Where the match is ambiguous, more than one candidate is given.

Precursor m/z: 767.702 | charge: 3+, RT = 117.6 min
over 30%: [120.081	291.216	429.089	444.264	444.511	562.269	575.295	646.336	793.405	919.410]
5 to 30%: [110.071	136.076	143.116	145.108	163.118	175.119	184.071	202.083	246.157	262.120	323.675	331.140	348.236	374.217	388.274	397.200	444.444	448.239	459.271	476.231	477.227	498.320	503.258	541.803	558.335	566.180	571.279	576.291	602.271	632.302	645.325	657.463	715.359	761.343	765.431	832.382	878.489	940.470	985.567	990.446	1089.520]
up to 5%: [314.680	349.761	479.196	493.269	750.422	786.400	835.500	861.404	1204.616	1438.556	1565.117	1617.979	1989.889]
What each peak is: 175.119 (y1 +R), 246.157 (y2 +A), 374.217 (y3 +Q), 503.258 (y4 +E), 632.302 (y5 +E), 761.343 (y6 +E), 832.382 (y7 +A), 919.410 (y8 +S), 990.446 (y9 +A), 1089.520 (y10 +V), 476.231 (b3 +(+144.10)-EAM), 575.295 (b4 +V), 646.336 (b5 +A), 793.405 (b6 +F), 940.470 (b7 +F), 448.239 (a3), 184.071 (int(NS-H2O)), 202.083 (int(NS)), 262.120 (int(FN)), 120.081 (imm(F)), 145.108 (whole tag)
Ranking:
  (+144.10)-EAMVAFFNSAVASAEEEQAR - 0.99
Intensity explained: 49%; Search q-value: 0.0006; Organism: Homo sapiens

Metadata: Sampled organism(s): Homo sapiens. iTRAQ 4-plex labelled peptides from HCT116 clones, SCX fractionation, reversed-phase LC-MS/MS on LTQ Orbitrap Velos with HCD (and CID) fragmentation. Proteolysis: trypsin. Instrument = LTQ Orbitrap Velos.